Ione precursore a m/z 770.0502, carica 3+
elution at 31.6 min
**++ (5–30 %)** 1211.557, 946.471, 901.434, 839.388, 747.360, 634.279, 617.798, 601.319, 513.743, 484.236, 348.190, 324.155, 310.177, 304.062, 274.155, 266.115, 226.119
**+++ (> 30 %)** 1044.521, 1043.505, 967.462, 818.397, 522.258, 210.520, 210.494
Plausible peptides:
1. ILAHM[+15.9949]QEQIGQPQALENSER (90%)
Elemental formula: C96H158N30O34S
Theoretical neutral mass: 2307.1277 Da
Precursor error: +0.4 ppm
Explained intensity: 51%
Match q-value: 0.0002
Protein match: Serine/threonine-protein kinase ROP18 (ROP18, Q2PAY2)
Location: 204-223
Species: Toxoplasma gondii
Residues whose order the peaks leave open: I1-Q8, I9-Q11, P12-Q13, E16-R20
Peak assignments: [(634.279, "y5"), (747.360, "y6 +L"), (818.397, "y7 +A"), (1043.505, "y9 +PQ"), (522.258, "y9^2"), (967.462, "b8"), (484.236, "b8^2"), (513.743, "y9-17^2"), (1211.557, "y11-17"), (226.119, "int(QP)")]

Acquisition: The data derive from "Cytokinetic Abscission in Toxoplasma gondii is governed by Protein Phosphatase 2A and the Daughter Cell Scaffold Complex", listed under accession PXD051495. Organism of origin: Toxoplasma gondii. The proteins had been digested by trypsin. The mass spectrometer was Q Exactive HF.